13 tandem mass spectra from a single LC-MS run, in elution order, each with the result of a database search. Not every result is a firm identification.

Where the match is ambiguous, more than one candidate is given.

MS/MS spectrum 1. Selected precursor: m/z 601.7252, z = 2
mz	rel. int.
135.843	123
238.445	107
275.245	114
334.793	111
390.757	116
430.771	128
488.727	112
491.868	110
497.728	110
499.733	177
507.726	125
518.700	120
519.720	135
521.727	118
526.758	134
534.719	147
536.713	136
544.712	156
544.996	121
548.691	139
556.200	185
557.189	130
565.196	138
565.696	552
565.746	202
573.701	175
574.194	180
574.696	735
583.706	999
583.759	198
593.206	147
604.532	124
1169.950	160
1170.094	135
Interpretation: none found

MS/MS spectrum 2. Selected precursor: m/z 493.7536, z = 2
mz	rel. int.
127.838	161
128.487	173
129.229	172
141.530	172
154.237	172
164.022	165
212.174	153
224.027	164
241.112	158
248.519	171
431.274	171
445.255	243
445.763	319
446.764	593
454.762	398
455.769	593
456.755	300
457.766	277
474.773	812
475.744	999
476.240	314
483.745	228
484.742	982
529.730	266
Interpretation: no confident match

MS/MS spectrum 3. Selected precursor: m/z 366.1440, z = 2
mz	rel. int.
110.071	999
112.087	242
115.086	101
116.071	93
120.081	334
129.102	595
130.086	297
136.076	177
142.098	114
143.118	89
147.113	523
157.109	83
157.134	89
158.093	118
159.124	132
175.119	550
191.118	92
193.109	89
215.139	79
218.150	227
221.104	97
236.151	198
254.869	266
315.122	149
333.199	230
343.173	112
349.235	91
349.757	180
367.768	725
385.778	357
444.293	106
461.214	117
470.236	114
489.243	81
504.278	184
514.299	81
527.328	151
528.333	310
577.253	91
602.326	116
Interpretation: no confident match

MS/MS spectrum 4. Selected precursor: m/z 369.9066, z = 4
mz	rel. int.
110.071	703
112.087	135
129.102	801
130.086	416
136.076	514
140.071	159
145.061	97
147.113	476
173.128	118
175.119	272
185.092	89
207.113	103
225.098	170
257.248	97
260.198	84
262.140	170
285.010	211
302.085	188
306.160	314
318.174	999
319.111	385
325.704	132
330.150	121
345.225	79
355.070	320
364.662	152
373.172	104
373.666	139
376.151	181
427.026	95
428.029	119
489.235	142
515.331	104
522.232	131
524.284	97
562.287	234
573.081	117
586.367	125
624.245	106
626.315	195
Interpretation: no confident match

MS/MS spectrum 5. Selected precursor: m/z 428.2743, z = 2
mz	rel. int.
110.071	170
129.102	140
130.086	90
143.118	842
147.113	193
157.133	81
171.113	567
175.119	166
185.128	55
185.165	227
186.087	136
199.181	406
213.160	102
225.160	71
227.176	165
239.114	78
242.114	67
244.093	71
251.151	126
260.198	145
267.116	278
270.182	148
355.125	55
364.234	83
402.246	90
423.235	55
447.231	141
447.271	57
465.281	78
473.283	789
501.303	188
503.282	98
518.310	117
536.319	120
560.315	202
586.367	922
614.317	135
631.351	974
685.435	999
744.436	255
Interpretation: AVVLAQVR (prob. 0.85)
Cleavages seen: 5 of 7; Protein's organism: Dehalobacter restrictus
Fragment matches: a2 (143.118) | int LA-CO (157.133) | b2 (171.113) | y1 (175.119) | int LA (185.128) | int VL-CO (185.165) | int VL (213.160) | b3 (270.182) | y3 (402.246) | y4 (473.283) | y5 (586.367) | y6 (685.435)
Another precursor seems to contribute: IIHTALQNELK, 3+, precursor 427.25. Ions: y1 (147.113) | b2 (227.176) | y2 (260.198) | b3 (364.234) | b4 (465.281) | y4 (503.282) | b5 (536.319)

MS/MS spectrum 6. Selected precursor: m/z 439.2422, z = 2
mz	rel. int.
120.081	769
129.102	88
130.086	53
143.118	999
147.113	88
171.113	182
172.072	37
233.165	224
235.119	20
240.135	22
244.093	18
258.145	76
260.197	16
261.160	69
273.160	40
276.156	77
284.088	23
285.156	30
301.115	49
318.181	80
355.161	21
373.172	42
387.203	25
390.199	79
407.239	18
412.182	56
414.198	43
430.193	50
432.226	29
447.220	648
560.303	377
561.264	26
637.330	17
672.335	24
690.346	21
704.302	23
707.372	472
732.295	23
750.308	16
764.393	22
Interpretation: GIFLGNEK (prob. 0.98)
Cleavages seen: 6 of 7; Protein's organism: Dehalobacter restrictus
Fragment matches: imm F (120.081) | y1-H2O (129.102) | y1-NH3 (130.086) | a2 (143.118) | y1 (147.113) | b2 (171.113) | int GN (172.072) | int IF-CO (233.165) | int NE (244.093) | y2-H2O (258.145) | int IF (261.160) | y2 (276.156) | int LGN (285.156) | int GNE (301.115) | b3 (318.181) | y3-NH3 (373.172) | y3 (390.199) | int LGNE (414.198) | y4-NH3 (430.193) | int FLGN (432.226) | y4 (447.220) | y5 (560.303) | y6-NH3 (690.346) | y6 (707.372)

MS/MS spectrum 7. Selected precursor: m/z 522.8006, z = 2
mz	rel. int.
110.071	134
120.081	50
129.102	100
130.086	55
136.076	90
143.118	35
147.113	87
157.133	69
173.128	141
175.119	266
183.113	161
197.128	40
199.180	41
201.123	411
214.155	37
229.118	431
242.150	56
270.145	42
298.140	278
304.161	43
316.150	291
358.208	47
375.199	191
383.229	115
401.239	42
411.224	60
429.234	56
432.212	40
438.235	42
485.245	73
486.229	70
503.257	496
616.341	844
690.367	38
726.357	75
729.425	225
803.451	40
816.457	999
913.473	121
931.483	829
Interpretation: QILTEAIEK (prob. 0.55); VESILENIK (prob. 0.20)
More than one peptide fits the precursor and some of the fragments.
Fragment matches (best match): y1-H2O (129.102) | y1-NH3 (130.086) | y1 (147.113) | a2 (214.155) | b2 (242.150) | y6 (690.367) | y7 (803.451)
Another precursor seems to contribute: IDSLLQAER, 2+, precursor 522.79. Ions: y1 (175.119) | b2 (229.118) | y2 (304.161) | b3 (316.150) | y3 (375.199) | b4 (429.234) | y4 (503.257) | y5 (616.341) | y6 (729.425) | y7 (816.457) | y8 (931.483)

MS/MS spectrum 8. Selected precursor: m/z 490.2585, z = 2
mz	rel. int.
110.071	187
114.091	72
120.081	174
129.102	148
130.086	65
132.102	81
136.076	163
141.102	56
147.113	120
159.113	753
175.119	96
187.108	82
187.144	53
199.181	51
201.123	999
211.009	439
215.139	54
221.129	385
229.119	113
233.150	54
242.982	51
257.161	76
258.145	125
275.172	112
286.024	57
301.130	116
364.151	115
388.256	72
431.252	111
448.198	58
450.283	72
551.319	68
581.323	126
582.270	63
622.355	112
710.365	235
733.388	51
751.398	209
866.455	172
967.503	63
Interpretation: DIEAYIQK (prob. 0.98)
Cleavages seen: 6 of 7; Protein's organism: Dehalobacter restrictus
Fragment matches: y1-H2O (129.102) | y1-NH3 (130.086) | imm Y (136.076) | y1 (147.113) | a2 (201.123) | b2 (229.119) | y2-H2O (257.161) | y2-NH3 (258.145) | y2 (275.172) | int EAY (364.151) | y3 (388.256) | y4 (551.319) | y5 (622.355) | y6-H2O (733.388) | y6 (751.398)

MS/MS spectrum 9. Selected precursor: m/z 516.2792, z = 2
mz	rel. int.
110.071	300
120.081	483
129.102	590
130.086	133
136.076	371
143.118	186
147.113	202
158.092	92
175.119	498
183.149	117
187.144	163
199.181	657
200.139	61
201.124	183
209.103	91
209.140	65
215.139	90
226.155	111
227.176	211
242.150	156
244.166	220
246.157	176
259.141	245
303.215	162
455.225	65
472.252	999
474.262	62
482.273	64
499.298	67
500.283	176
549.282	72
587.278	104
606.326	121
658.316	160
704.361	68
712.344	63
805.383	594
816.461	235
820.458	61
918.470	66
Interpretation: IIFADPEAR (prob. 0.99)
Cleavages seen: 7 of 8; Protein's organism: Dehalobacter restrictus
Fragment matches: imm F (120.081) | y1-NH3 (158.092) | y1 (175.119) | a2 (199.181) | b2 (227.176) | y2 (246.157) | y4-NH3 (455.225) | y4 (472.252) | y5 (587.278) | y6 (658.316) | y7 (805.383) | y8 (918.470)

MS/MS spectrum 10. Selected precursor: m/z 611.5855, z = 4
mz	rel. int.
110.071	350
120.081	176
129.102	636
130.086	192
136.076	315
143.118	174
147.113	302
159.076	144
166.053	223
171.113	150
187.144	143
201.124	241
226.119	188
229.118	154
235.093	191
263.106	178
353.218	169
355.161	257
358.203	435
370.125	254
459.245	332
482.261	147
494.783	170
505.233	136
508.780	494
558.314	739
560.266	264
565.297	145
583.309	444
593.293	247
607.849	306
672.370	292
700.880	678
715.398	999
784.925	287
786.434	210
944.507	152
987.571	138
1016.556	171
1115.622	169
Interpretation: no confident match

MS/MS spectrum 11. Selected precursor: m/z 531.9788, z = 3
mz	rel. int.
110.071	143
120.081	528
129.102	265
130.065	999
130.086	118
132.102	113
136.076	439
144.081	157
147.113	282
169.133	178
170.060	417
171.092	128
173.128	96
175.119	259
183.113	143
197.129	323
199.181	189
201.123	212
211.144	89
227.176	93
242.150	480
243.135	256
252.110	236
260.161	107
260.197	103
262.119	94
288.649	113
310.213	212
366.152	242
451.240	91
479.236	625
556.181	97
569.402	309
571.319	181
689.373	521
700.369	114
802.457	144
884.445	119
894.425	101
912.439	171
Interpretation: VYRVFC[+57.0215]SIPVLIK (prob. 0.85)
Cleavages seen: 4 of 12; Protein's organism: Dehalobacter restrictus
Fragment matches: imm F (120.081) | y1-H2O (129.102) | y1-NH3 (130.086) | imm Y (136.076) | y1 (147.113) | y2 (260.197) | int IPV (310.213) | y5 (569.402) | a7 (884.445) | b7-H2O (894.425) | b7 (912.439)

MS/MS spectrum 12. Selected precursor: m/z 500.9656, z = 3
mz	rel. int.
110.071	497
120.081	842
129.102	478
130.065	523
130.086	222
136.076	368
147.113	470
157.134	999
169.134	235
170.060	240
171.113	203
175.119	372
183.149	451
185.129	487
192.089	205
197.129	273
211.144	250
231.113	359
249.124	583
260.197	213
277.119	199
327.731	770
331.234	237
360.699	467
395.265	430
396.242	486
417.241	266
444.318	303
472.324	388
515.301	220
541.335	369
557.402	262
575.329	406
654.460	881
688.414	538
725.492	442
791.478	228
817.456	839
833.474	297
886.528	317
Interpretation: YKLDPVEAIAIIR (prob. 0.50); AIELKAC[+57.0215]RALNIK selected as M+1 (prob. 0.10)
More than one peptide fits the precursor and some of the fragments.
Fragment matches (best match): imm Y (136.076) | y1 (175.119) | y4 (472.324)

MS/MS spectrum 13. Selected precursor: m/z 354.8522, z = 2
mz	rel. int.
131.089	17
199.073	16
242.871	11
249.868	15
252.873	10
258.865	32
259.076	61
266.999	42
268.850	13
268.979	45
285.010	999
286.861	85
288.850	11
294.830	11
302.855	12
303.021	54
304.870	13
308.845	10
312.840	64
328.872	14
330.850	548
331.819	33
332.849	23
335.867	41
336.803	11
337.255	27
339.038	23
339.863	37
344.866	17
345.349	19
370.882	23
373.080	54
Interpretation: no reliable match

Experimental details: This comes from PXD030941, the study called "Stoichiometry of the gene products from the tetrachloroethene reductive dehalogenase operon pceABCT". The sample was taken from Dehalobacter restrictus. enzyme=trypsin. Instrument: Orbitrap Exploris 480 (fragmentation by HCD).